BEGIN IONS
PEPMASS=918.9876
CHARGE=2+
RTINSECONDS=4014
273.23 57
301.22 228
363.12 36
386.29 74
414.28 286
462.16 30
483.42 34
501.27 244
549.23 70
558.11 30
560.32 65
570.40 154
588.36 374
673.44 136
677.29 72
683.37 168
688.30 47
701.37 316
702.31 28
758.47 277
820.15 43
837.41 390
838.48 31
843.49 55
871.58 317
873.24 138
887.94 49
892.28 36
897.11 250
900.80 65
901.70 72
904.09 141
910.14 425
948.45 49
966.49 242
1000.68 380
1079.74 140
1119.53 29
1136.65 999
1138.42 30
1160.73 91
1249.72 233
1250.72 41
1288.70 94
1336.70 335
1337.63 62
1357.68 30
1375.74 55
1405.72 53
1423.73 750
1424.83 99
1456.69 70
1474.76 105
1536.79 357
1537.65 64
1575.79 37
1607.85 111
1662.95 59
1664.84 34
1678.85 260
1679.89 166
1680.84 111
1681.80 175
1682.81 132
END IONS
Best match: (+229.16)-AISSIGLEC(+57.02)QSVTSR - confident, 99%
Modified residues: a TMT 6/10/11-plex tag on the N-terminus and carbamidomethylation on C9 | Molecular formula: C73[13C]4H134N21[15N]O27S | Precursor error: -0.4 ppm | Cleavages seen: 14 of 14 | Source protein: Resistin (RETN, Q9HD89) | Position in protein: 43-57 | Neutral mass: 1835.961 Da | Order not shown by the fragments: none
What each peak is: a1 at 273.23, b1 at 301.22, y3 at 363.12, a2 at 386.29, b2 at 414.28, y4 at 462.16, b3-H2O at 483.42, b3 at 501.27, y5 at 549.23, b4-H2O at 570.40, b4 at 588.36, a5 at 673.44, y6 at 677.29, b5-H2O at 683.37, b5 at 701.37, b5 iso1 at 702.31, b6 at 758.47, y7 at 837.41, y7 iso1 at 838.48, a7 at 843.49, b7 at 871.58, p-H2O++ at 910.14, y8-H2O at 948.45, y8 at 966.49, b8 at 1000.68, y9 at 1079.74, y10-NH3 at 1119.53, y10 at 1136.65, b9 at 1160.73, y11 at 1249.72, y11 iso1 at 1250.72, b10 at 1288.70, y12 at 1336.70, y12 iso1 at 1337.63, b11-H2O at 1357.68, b11 at 1375.74, y13-H2O at 1405.72, y13 at 1423.73, y13 iso1 at 1424.83, b12-H2O at 1456.69, b12 at 1474.76, y14 at 1536.79, y14 iso1 at 1537.65, b13 at 1575.79, b14 at 1662.95

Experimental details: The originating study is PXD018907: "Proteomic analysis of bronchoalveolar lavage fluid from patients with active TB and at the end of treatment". This one is from Homo sapiens. Sample conditions: material: bronchoalveolar lavage fluid supernatant; mixed groups: active TB pretreatment and end of treatment in one TMT set; extract: albumin and IgG depleted, C18 StageTip fractionated peptides; fraction: fraction 4. The digesting enzyme was trypsin. Acquisition: CID on Orbitrap Fusion Lumos. The fragment scans are low resolution (about ±0.5 m/z).